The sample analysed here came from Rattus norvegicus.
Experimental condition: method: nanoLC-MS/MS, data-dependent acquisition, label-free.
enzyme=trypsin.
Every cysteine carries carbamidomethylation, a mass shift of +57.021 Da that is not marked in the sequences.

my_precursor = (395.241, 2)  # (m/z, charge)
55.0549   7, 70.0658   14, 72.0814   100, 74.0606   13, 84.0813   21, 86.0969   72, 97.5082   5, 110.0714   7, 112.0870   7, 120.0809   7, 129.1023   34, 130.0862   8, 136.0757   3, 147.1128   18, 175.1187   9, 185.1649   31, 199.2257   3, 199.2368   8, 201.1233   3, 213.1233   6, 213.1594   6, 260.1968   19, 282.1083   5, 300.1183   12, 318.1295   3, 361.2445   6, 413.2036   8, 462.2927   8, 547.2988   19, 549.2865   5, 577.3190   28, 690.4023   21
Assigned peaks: y1 +K = 147.1128; y2 +L = 260.1968; y3 +T = 361.2445; y4 +T = 462.2927; y5 +D = 577.3190; y6 +L = 690.4023; b2 +VL = 213.1594; y1-18 = 129.1023; y1-17 = 130.0862; a2 = 185.1649; internal DTT-18 = 300.1183; internal DTT = 318.1295; imm V = 72.0814; imm T = 74.0606; imm K-17 = 84.0813; imm L/I = 86.0969
Assignment: VLDTTLK
Match confidence: about even
Alternatives: LVDTTIK (about even)
Another sequence also explains some of the peaks.
Neutral mass: 788.467 Da